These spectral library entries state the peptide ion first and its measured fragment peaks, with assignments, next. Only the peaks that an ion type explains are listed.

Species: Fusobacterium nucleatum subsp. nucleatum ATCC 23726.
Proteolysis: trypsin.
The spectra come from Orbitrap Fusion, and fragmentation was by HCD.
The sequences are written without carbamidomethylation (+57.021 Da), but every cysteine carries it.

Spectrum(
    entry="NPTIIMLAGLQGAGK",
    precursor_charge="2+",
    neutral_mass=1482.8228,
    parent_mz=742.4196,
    mz=np.array([129.102, 130.086, 143.118, 147.113, 157.134, 171.113, 181.097, 184.108, 185.129, 186.087, 186.124, 187.144, 195.076, 197.129, 199.108, 199.181, 204.134, 212.103, 215.139, 217.137, 227.176, 242.150, 245.132, 275.172, 294.181, 295.141, 296.124, 299.172, 312.192, 313.151, 328.224, 332.193, 355.235, 358.216, 370.209, 373.190, 398.240, 408.225, 409.209, 426.235, 443.226, 459.265, 460.252, 522.293, 539.319, 573.337, 630.359, 701.396, 814.481, 945.521, 1058.606, 1171.686, 1272.736]),
    intensity=np.array([23, 9, 7, 16, 5, 11, 13, 10, 6, 5, 7, 17, 27, 10, 10, 10, 17, 56, 18, 12, 10, 13, 12, 9, 11, 100, 13, 10, 10, 23, 6, 45, 6, 6, 7, 9, 5, 31, 13, 11, 26, 8, 20, 10, 8, 14, 45, 45, 31, 52, 42, 10, 5]),
    ion=["y1-H2O", "y1-NH3", "internal GL-CO", "y1", "internal LA-CO", "internal GL", "internal PT-H2O", "a2", "internal LA", "internal QG", "y2-H2O", "internal TI-CO", "b2-NH3", "internal TI-H2O", "internal PT", "internal II-CO", "y2", "b2", "internal TI", "internal IM-CO", "internal II", "internal LQ", "internal IM", "y3", "internal PTI-H2O", "b3-H2O", "b3-NH3", "internal GLQ", "internal PTI", "b3", "internal TII", "y4", "internal LAGL", "internal IIM", "internal AGLQ", "internal MLAG", "a4", "b4-H2O", "b4-NH3", "b4", "y5-NH3", "internal TIIM", "y5", "b5-NH3", "b5", "y6", "y7", "y8", "y9", "y10", "y11", "y12", "y13"]
)
Confidence: secure, 99%

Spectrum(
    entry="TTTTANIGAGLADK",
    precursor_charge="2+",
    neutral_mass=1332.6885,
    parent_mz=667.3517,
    mz=np.array([129.102, 130.086, 147.113, 175.108, 185.092, 203.103, 244.130, 262.141, 286.141, 299.172, 333.178, 357.179, 387.189, 388.186, 446.263, 503.284, 574.322, 631.343, 744.428, 858.471, 929.507, 1030.554, 1131.603]),
    intensity=np.array([66, 61, 56, 44, 59, 38, 15, 67, 23, 9, 33, 8, 14, 10, 12, 34, 19, 100, 30, 37, 32, 26, 19]),
    ion=["y1-H2O", "y1-NH3", "y1", "a2", "b2-H2O", "b2", "y2-H2O", "y2", "b3-H2O", "internal ANI", "y3", "internal GLAD", "b4-H2O", "internal TTAN", "y4", "y5", "y6", "y7", "y8", "y9", "y10", "y11", "y12"]
)
Confidence: secure, 99%

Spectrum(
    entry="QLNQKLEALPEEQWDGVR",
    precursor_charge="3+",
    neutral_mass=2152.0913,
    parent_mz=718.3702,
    mz=np.array([159.092, 175.119, 199.108, 201.087, 214.156, 215.140, 224.140, 225.124, 227.103, 242.151, 243.110, 243.135, 314.172, 331.210, 338.183, 339.167, 354.215, 356.146, 356.194, 442.268, 446.237, 454.255, 466.242, 467.227, 484.206, 484.253, 549.256, 558.261, 594.338, 595.325, 612.349, 632.317, 707.422, 708.408, 725.434, 742.366, 743.350, 760.376, 785.312, 836.464, 837.452, 854.476, 871.408, 889.419, 907.502, 908.490, 925.512, 1000.451, 1018.461, 1020.586, 1038.596, 1097.502, 1098.492, 1115.514, 1228.598, 1299.634]),
    intensity=np.array([4, 14, 18, 3, 12, 11, 4, 6, 22, 7, 7, 5, 5, 61, 3, 7, 3, 11, 7, 5, 12, 5, 7, 7, 7, 4, 4, 19, 4, 3, 3, 21, 3, 8, 3, 3, 6, 24, 4, 4, 6, 4, 9, 40, 7, 10, 10, 8, 32, 7, 4, 3, 6, 100, 3, 3]),
    ion=["imm(W)", "y1", "internal PE-CO", "internal EA", "a2", "internal LE-CO", "b2-H2O", "b2-NH3", "internal PE", "b2", "internal NQ", "internal LE", "internal LEA", "y3", "b3-H2O", "b3-NH3", "b6-H2O++", "internal PEE", "b3", "internal KLEA", "y4", "b8-H2O++", "b4-H2O", "b4-NH3", "internal PEEQ", "b4", "y9-H2O++", "y9++", "b5-H2O", "b5-NH3", "b5", "y5", "b6-H2O", "b6-NH3", "b6", "y6-H2O", "y6-NH3", "y6", "internal PEEQWD", "b7-H2O", "b7-NH3", "b7", "y7-H2O", "y7", "b8-H2O", "b8-NH3", "b8", "y8-H2O", "y8", "b9-H2O", "b9", "y9-H2O", "y9-NH3", "y9", "y10", "y11"]
)
Confidence: secure, 99%

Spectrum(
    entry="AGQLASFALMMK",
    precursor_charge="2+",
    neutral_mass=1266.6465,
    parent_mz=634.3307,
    mz=np.array([120.081, 129.066, 129.102, 130.086, 147.113, 229.130, 257.125, 260.143, 278.154, 288.135, 299.172, 306.145, 316.170, 332.198, 370.209, 377.183, 409.195, 419.230, 522.280, 528.283, 561.297, 593.316, 740.385, 827.417, 898.455, 1011.538]),
    intensity=np.array([46, 48, 60, 25, 57, 14, 100, 6, 46, 13, 11, 51, 10, 11, 13, 30, 56, 23, 34, 11, 7, 30, 19, 46, 60, 25]),
    ion=["imm(F)", "b2", "y1-H2O", "y1-NH3", "y1", "a3", "b3", "y2-H2O", "y2", "internal ASF-H2O", "internal GQL", "internal ASF", "internal ALM", "internal FAL", "b4", "internal ASFA", "y3", "internal LASF", "y4", "b6", "y10-H2O++", "y5", "y6", "y7", "y8", "y9"]
)
Confidence: secure, 99%

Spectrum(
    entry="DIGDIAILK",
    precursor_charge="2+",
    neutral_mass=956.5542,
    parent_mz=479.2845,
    mz=np.array([129.102, 130.086, 147.113, 157.134, 185.129, 201.124, 229.119, 242.187, 258.145, 260.197, 286.140, 298.213, 300.156, 357.178, 373.282, 399.226, 444.319, 557.404, 729.452]),
    intensity=np.array([12, 4, 10, 2, 6, 100, 5, 1, 2, 11, 21, 4, 3, 33, 4, 1, 4, 5, 13]),
    ion=["y1-H2O", "y1-NH3", "y1", "internal IA-CO", "internal IA", "a2", "b2", "y2-H2O", "a3", "y2", "b3", "internal IAI", "internal DIA", "internal GDIA", "y3", "internal IGDI", "y4", "y5", "y7"]
)
Confidence: secure, 99%

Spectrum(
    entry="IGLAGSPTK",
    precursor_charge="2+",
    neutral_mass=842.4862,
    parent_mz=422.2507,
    mz=np.array([129.102, 130.086, 143.118, 147.113, 171.113, 230.151, 242.150, 248.161, 284.197, 299.172, 327.203, 345.214, 414.235, 432.246, 471.257, 489.268, 542.294, 560.305, 673.389, 712.399, 730.411]),
    intensity=np.array([100, 17, 9, 33, 22, 3, 2, 12, 3, 2, 9, 60, 3, 7, 5, 16, 5, 26, 6, 5, 23]),
    ion=["y1-H2O", "y1-NH3", "a2", "y1", "b2", "y2-H2O", "internal GLA", "y2", "b3", "internal GLAG", "y3-H2O", "y3", "y4-H2O", "y4", "y5-H2O", "y5", "y6-H2O", "y6", "y7", "y8-H2O", "y8"]
)
Confidence: secure, 99%